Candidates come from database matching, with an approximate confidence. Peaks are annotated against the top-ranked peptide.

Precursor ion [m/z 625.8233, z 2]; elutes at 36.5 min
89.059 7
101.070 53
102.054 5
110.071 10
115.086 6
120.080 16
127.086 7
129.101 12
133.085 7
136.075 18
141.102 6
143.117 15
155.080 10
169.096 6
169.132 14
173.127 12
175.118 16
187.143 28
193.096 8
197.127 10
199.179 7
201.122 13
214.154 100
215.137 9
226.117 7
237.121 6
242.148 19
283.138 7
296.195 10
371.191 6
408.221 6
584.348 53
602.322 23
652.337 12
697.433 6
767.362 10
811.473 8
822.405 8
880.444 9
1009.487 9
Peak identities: a1 at 101.070 | immonium E at 102.054 | immonium Y at 136.075 | y1 at 175.118 | a2 at 214.154 | b2 at 242.148 | b3 at 371.191 | y5 at 652.337 | y6 at 767.362 | y7 at 880.444 | y8 at 1009.487
Interpretation: [Carbamidomethyl]-ALELDSNLYR - moderate
Observed mass: 1249.632 Da

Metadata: Digestion was done with trypsin. Fragmentation = HCD.